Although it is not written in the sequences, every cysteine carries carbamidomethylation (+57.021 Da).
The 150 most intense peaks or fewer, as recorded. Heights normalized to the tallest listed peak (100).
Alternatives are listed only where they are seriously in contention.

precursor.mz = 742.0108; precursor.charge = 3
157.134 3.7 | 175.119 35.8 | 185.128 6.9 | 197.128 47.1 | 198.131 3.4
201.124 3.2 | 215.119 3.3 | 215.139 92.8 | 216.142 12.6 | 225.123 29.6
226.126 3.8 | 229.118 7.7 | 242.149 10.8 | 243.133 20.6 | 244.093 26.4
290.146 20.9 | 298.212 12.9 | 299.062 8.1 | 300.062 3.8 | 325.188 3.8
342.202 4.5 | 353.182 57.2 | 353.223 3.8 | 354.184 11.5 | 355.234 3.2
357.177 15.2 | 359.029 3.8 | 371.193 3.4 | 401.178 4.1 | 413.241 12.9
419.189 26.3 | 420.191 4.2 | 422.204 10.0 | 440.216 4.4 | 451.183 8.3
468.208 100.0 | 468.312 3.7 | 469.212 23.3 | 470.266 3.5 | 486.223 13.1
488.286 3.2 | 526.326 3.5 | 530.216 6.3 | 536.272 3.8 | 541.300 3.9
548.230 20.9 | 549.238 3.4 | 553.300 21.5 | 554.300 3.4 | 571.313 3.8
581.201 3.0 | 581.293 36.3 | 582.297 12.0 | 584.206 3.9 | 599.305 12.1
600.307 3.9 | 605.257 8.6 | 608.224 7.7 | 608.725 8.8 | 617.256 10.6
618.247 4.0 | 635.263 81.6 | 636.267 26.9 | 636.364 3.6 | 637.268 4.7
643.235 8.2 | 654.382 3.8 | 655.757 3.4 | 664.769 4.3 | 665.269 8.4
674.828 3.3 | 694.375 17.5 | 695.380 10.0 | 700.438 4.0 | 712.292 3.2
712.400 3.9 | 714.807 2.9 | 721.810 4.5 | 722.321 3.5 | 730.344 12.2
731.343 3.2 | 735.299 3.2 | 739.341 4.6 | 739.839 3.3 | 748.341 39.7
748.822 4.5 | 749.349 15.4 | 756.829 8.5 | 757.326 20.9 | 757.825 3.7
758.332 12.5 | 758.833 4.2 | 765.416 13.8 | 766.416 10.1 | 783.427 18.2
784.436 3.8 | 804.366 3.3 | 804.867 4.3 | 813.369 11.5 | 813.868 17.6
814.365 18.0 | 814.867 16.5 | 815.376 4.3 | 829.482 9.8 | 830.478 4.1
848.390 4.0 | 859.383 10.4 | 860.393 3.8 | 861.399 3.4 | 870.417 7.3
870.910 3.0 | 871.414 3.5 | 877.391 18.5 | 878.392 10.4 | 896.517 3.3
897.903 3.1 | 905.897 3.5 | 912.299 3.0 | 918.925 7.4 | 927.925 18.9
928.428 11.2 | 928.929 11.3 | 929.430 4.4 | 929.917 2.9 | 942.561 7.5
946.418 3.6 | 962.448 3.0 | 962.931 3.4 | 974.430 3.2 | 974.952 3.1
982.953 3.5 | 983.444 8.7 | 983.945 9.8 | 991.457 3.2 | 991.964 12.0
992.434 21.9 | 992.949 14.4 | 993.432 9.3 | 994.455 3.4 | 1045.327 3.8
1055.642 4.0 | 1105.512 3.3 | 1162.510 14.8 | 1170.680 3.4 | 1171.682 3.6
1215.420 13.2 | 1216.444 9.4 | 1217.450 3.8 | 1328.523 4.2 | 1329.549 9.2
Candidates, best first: {"ELQDIIAILGLDELSEEDR with an iron(III) ion in place of three protons (+52.911 Da); the site is not settled": "90%"}
Observed mass: 2223.011 Da
Ion assignments: [(157.13, "int. IA-CO"), (175.12, "y1"), (185.13, "int. IA"), (201.12, "int. LS"), (215.14, "a2"), (216.14, "a2 isotope"), (225.12, "b2-H2O"), (226.13, "b2-H2O isotope"), (229.12, "int. DI"), (242.15, "int. LQ"), (243.13, "b2"), (244.09, "int. QD"), (290.15, "y2"), (298.21, "int. IIA"), (342.20, "int. DII"), (353.18, "b3-H2O"), (354.18, "b3-H2O isotope"), (355.23, "int. AILG"), (357.18, "int. LQD"), (371.19, "b3"), (401.18, "y3-H2O"), (413.24, "int. DIIA"), (419.19, "y3"), (420.19, "y3 isotope"), (468.21, "b4-H2O"), (469.21, "b4-H2O isotope"), (486.22, "b4"), (530.22, "y4-H2O"), (548.23, "y4"), (549.24, "y4 isotope"), (571.31, "a5"), (581.29, "b5-H2O"), (582.30, "b5-H2O isotope"), (599.31, "b5"), (600.31, "b5 isotope"), (608.22, "y10++"), (608.73, "y10++ isotope"), (617.26, "y5-H2O"), (618.25, "y5-NH3"), (635.26, "y5"), (636.27, "y5 isotope"), (637.27, "y5 2nd isotope"), (655.76, "y11-H2O++"), (664.77, "y11++"), (694.38, "b6-H2O"), (695.38, "b6-H2O isotope"), (712.29, "y12-H2O++"), (712.40, "b6"), (730.34, "y6-H2O"), (731.34, "y6-H2O isotope"), (748.34, "y6"), (749.35, "y6 isotope"), (756.83, "y13++"), (765.42, "b7-H2O"), (766.42, "b7-H2O isotope"), (783.43, "b7"), (784.44, "b7 isotope"), (804.37, "y14-H2O++"), (804.87, "y14-NH3++"), (813.37, "y14++"), (813.87, "y14++ isotope"), (814.37, "y14++ 2nd isotope"), (814.87, "y14++ 3rd isotope"), (859.38, "y7-H2O"), (860.39, "y7-H2O isotope"), (861.40, "y7-H2O 2nd isotope"), (877.39, "y7"), (878.39, "y7 isotope"), (896.52, "b8"), (918.93, "y16-NH3++"), (982.95, "y17-NH3++"), (991.46, "y17++"), (1045.33, "y8"), (1215.42, "y10"), (1328.52, "y11")]

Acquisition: Sample: Synechocystis sp. PCC 6803 substr. GT-S. Sample details: treatment: BS3 chemical cross-linking. Proteolysis: trypsin. Mass spectrometer used: Q Exactive HF.